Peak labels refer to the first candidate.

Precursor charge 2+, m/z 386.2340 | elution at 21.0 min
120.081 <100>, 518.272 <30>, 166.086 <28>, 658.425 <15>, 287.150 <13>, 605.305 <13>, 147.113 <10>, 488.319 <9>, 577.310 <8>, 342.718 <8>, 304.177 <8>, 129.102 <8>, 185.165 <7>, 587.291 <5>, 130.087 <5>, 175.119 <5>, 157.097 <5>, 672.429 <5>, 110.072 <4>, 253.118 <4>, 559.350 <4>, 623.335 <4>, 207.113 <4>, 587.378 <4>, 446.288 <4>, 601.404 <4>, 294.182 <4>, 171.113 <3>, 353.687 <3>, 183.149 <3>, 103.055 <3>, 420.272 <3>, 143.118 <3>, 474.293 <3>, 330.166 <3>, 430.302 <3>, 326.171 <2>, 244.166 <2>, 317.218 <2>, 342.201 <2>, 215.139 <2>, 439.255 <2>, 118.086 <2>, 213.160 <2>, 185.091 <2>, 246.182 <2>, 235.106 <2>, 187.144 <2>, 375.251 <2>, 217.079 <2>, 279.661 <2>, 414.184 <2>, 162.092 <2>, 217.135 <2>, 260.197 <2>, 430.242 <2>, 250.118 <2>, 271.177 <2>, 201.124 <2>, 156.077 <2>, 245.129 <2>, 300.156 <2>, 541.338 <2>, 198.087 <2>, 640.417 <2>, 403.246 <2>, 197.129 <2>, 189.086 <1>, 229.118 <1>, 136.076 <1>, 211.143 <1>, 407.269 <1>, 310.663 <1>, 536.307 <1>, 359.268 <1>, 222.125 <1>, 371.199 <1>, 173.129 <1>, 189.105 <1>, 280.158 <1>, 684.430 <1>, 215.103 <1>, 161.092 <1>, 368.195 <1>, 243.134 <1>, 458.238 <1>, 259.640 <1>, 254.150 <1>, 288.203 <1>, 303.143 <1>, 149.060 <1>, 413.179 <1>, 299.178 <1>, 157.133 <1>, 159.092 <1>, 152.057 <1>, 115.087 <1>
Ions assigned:
* 147.113 = y1 +K
* 246.182 = y2 +V
* 359.268 = y3 +L
* 474.293 = y4 +D
* 587.378 = y5 +L
* 684.430 = y6 +P
* 342.718 = y6^2
* 185.091 = b2 +SP
* 129.102 = y1-18
* 130.087 = y1-17
* 157.097 = a2
Best match: SPLDLVK, highly likely, 90%
Mods: none
Formula: C35H62N8O11
Monoisotopic mass: 770.4538 Da
Error: -0.5 ppm
Intensity explained: 11%
Cleavages seen: 6 of 6
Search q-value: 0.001
Measured neutral mass: 770.453 Da
Residues whose order the peaks leave open: none

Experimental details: Species: Saccharomyces cerevisiae. Recorded for this sample: material: affinity-purified protein complexes from cell lysate; medium: YPD rich medium; time: grown to OD600 1.0; extract: anti-FLAG or IgG bead affinity purification, on-bead trypsin digest. Proteins were proteolysed with trypsin. The peptide ions were fragmented by HCD; the mass spectrometer was Q Exactive HF.